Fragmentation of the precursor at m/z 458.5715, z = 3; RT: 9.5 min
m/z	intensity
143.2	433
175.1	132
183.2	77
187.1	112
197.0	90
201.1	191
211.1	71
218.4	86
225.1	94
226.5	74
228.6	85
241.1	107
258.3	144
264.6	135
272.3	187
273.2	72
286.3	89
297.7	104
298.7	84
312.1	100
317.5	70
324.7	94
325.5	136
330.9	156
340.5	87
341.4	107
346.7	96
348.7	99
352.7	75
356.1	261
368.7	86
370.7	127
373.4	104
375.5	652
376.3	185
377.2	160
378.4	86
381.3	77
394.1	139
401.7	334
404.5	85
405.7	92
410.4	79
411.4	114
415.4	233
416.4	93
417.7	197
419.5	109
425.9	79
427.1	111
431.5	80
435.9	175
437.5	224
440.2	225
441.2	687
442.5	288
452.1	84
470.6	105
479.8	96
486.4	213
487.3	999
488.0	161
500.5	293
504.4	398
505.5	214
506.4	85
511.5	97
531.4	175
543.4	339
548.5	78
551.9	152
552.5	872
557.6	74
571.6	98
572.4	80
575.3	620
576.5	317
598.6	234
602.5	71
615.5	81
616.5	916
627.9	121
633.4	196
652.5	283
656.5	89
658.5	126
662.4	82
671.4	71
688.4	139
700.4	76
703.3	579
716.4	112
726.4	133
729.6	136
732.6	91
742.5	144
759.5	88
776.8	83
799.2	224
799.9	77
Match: AAEEAAKKAEAER
Probability correct: 99%
Close rivals: none close
Modified residues: none
Chemical formula: C56H96N18O22
Calculated mass: 1372.6947 Da
Backbone bonds with an ion: 10 of 12
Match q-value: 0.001
Source protein: Peptidase (SLIV_17860, A0ABM5R2R7)
Location: 197-209
Precursor neutral mass: 1372.693 Da
Annotated peaks: 487.3: y9++, 616.5: y11++, 375.5: y3, 575.3: y5, 703.3: y6, 143.2: b2, 504.4: y4, 543.4: b6, 576.5: y5 iso1, 500.5: b10++, 272.3: b3 or b6++, 376.3: y3 iso1, 435.9: b9++, 551.9: y10++, 175.1: y1, 452.1: y8++, 671.4: b7

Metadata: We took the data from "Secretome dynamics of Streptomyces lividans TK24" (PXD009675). The sample was taken from Streptomyces lividans TK24. Recorded for this sample: strain: TK24; material: culture supernatant (secretome); medium: minimal medium; time: late-log exponential phase; method: in-solution digestion. The proteins underwent trypsin digestion. For these spectra the fragmentation method was CID. The fragment scans are low resolution (about ±0.5 m/z).